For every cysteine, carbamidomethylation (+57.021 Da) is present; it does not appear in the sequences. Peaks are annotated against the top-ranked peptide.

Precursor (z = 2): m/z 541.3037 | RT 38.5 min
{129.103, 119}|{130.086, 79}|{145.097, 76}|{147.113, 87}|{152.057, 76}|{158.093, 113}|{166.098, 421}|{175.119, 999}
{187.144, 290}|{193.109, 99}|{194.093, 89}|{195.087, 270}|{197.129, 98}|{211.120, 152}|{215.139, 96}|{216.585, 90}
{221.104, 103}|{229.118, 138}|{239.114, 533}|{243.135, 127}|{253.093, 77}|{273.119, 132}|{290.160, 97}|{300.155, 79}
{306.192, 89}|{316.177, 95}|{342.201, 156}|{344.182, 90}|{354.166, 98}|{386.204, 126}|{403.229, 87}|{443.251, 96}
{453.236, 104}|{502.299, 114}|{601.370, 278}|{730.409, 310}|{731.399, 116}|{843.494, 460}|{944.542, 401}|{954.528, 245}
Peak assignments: 175.119 is y1, 403.229 is y3, 502.299 is y4, 601.370 is y5, 730.409 is y6, 843.494 is y7, 944.542 is y8, 239.114 is b2, 158.093 is y1-NH3, 273.119 is y2-NH3, 386.204 is y3-NH3, 221.104 is b2-H2O, 211.120 is a2, 187.144 is int TI-CO, 197.129 is int TI-H2O, 215.139 is int TI, 229.118 is int EV, 243.135 is int IE, 342.201 is int IEV, 344.182 is int TIE, 443.251 is int TIEV
Best hit: HTIEVVIDR [high, 99%]
Modified residues: none
Chemical formula: C47H80N14O15
Precursor mass error: +0.1 ppm
Bonds covered: 7 of 8
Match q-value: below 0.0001
Species: Proteus mirabilis
Neutral mass: 1080.593 Da
Residues the ladder does not order: I7-D8

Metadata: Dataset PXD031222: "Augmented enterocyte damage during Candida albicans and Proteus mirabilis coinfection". Species in the dataset: Candida albicans and Proteus mirabilis HI4320. Pellets were bead-beaten in SDS lysis buffer; supernatants were concentrated on C4 SPE. Proteins were reduced, alkylated, acetone-precipitated and digested with trypsin/LysC. Nano-LC on a 50 cm C18 column, positive ESI, Q Exactive HF data-dependent Top15 HCD, label-free. The protease here was trypsin. Instrument | Q Exactive HF.